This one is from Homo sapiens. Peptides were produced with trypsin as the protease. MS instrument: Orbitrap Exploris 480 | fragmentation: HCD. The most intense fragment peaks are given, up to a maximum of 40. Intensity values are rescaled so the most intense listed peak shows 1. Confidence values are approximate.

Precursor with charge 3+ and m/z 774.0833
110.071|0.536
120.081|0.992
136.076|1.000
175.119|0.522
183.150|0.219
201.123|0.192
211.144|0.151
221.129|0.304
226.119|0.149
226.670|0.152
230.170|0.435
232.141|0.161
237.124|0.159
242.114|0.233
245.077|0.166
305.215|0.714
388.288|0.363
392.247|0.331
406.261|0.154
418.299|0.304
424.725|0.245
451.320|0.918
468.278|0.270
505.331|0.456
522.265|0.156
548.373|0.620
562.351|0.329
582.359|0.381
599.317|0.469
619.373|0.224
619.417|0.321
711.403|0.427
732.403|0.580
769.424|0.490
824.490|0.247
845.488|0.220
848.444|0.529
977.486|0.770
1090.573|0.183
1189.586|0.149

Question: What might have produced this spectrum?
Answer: [+304.2071]-SLGGNDELSATFLEMK[+304.2071]
Reliability: 0.99

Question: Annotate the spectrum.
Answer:
| m/z | ion |
|---|---|
| 120.081 | imm F |
| 305.215 | whole tag |
| 392.247 | b1 |
| 451.320 | y1 |
| 505.331 | b2 |
| 562.351 | b3 |
| 582.359 | y2 |
| 619.373 | b4 |
| 711.403 | y3 |
| 824.490 | y4 |
| 848.444 | b6 |
| 977.486 | b7 |
| 1090.573 | b8 |